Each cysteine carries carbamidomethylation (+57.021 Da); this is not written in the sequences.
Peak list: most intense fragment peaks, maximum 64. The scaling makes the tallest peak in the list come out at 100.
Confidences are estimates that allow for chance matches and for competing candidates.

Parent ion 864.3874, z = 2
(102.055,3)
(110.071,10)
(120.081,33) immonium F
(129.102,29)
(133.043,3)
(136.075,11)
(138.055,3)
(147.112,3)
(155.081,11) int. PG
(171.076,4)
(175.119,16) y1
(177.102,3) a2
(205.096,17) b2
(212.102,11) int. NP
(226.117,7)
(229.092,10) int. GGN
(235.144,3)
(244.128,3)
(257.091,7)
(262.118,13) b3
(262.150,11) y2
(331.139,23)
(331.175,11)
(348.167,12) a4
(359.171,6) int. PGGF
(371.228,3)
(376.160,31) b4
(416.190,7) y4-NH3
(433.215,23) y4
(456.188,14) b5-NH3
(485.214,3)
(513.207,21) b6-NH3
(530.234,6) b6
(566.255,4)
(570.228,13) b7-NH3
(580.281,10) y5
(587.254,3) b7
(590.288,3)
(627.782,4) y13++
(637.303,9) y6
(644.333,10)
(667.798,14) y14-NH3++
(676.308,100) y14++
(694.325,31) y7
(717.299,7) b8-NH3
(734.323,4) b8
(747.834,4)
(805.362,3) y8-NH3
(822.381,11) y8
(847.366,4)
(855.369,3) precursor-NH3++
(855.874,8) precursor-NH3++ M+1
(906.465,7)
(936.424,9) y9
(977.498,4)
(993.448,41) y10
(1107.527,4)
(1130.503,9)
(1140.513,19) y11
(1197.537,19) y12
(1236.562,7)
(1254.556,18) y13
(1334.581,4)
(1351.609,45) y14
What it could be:
- FGGNPGGFGNQGGFGNSR picked at isotope +1 (prob. 90%)
Calculated mass: 1725.7608 Da; Explained intensity: 77%; Cleavages seen: 15 of 17; Order not fixed by the main ion series: F1-G2, G15-N16

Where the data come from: Taxonomy: Homo sapiens. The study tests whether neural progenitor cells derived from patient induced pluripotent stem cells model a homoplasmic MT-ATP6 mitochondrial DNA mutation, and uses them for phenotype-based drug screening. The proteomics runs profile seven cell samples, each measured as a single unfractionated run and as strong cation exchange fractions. Proteolysis: trypsin. The method of fragmentation was HCD.